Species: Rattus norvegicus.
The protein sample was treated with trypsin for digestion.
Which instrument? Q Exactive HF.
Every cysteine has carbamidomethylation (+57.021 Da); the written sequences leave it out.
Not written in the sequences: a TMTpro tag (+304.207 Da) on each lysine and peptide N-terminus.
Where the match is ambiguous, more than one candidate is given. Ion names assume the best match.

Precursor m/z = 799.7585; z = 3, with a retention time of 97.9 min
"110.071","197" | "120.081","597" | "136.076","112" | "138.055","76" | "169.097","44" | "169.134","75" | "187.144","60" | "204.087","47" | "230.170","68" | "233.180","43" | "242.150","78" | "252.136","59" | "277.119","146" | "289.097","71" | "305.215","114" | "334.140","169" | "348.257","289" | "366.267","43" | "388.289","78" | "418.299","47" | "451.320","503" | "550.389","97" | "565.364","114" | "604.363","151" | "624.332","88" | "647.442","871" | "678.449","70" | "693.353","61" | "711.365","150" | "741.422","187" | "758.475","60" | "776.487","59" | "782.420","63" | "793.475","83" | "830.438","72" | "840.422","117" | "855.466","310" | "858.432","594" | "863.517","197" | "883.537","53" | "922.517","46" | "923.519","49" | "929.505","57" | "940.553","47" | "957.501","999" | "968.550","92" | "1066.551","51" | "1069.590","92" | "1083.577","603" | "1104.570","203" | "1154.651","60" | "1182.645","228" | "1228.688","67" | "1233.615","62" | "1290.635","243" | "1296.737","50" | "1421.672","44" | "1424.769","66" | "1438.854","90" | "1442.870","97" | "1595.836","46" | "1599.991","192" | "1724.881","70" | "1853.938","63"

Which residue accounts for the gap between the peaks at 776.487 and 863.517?
A residue mass of 87.032, that of serine (S), matches the observed gap of 87.030.

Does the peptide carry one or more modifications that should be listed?
None to report.

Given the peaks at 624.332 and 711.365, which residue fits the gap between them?
Delta = 87.033; match: serine (S) (residue mass 87.032).

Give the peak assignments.
m/z 451.320: y1 +K
m/z 550.389: y2 +V
m/z 647.442: y3 +P
m/z 776.487: y4 +E
m/z 863.517: y5 +S
m/z 624.332: b3 +FGD
m/z 711.365: b4 +S
m/z 858.432: b5 +F
m/z 957.501: b6 +V
m/z 1104.570: b7 +F
m/z 1233.615: b8 +E
m/z 1290.635: b9 +G
m/z 1421.672: b10 +M
m/z 758.475: y4-18
m/z 693.353: b4-18
m/z 840.422: b5-18
m/z 830.438: a5
m/z 929.505: a6
m/z 277.119: int FE
m/z 334.140: int FEG
m/z 120.081: imm(F)
m/z 305.215: tag ion

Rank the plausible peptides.
FGDSFVFEGMLSEPVK
Assignment confidence: 0.99